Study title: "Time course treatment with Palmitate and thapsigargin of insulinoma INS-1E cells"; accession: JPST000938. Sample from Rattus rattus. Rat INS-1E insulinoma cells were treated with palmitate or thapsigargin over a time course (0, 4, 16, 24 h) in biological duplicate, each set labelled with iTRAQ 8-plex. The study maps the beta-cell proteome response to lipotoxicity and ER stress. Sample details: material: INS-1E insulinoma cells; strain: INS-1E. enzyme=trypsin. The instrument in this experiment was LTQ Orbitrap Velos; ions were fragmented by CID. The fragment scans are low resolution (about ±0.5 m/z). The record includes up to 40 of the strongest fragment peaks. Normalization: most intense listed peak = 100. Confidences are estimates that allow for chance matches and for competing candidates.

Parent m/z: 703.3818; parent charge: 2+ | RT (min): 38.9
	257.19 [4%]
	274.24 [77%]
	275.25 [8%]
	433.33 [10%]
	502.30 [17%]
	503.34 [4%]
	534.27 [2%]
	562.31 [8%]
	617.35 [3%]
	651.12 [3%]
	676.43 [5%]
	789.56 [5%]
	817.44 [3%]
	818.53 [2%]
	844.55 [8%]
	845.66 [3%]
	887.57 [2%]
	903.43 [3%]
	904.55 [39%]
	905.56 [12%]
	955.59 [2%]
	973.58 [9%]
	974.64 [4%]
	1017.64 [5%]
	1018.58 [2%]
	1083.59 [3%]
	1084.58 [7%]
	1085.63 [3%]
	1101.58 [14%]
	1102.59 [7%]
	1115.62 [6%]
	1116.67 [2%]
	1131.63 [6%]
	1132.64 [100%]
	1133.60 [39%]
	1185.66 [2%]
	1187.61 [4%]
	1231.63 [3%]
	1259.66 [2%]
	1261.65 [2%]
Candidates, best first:
* [iTRAQ8plex]-QENLDIDVR, 0.99
Theoretical neutral mass: 1404.7516 Da; Error: -1.8 ppm; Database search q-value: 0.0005; Observed mass: 1404.749 Da
Labelled peaks: {"y2-NH3": 257.19, "y2": 274.24, "b1": 433.33, "y4": 502.30, "y4 M+1": 503.34, "b2": 562.31, "y5": 617.35, "b3": 676.43, "b4": 789.56, "y7": 844.55, "y7 M+1": 845.66, "b5-NH3": 887.57, "b5": 904.55, "b5 M+1": 905.56, "y8-H2O": 955.59, "y8": 973.58, "y8 M+1": 974.64, "b6": 1017.64, "b6 M+1": 1018.58, "b7-NH3": 1115.62, "b7-NH3 M+1": 1116.67, "b7": 1132.64, "b7 M+1": 1133.60, "b8": 1231.63}